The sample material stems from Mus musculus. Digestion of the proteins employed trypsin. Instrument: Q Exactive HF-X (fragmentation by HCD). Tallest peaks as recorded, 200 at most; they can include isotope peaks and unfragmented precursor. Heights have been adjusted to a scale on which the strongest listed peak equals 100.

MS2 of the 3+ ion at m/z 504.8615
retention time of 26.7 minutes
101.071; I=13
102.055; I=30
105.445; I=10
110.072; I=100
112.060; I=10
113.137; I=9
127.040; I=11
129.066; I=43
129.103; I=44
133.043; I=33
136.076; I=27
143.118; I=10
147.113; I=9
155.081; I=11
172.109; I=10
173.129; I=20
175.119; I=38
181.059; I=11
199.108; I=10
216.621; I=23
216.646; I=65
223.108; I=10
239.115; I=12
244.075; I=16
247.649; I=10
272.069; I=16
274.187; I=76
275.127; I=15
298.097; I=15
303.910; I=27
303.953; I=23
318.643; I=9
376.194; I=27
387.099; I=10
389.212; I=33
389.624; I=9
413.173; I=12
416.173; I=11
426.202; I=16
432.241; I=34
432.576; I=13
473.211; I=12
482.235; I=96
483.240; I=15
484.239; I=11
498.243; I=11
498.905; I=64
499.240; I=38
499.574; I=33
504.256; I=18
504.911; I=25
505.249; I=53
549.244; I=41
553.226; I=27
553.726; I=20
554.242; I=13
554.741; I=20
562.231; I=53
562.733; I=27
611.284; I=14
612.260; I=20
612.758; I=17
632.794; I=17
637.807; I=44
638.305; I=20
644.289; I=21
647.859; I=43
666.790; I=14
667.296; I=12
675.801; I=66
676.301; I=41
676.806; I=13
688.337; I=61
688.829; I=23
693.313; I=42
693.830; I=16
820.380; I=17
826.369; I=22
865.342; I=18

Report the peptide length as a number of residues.
Length: 13 residues.

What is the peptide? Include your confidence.
EC[+57.0215]DDKGDGSC[+57.0215]DVR
Probability correct: 99%
Other possibilities: none in contention

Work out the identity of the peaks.
y1+ +R	175.12
y2+ +V	274.19
y3+ +D	389.21
y4+ +C[+57.0215]	549.24
y4++	275.13
y5++ +S	318.64
y8+ +GDG	865.34
y10++ +DK	554.74
y11++ +D	612.26
b2-H2O+	272.07
b3-H2O+	387.10
a1+	102.06
imm C(cam)	133.04
y11++ isotope	612.76

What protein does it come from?
Filamin-A (Flna, Q8BTM8), residues 622 to 634 (other genes whose proteins hold it: 1).

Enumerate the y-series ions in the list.
y1, y2, y3, y4, y5, y8, y10 and y11.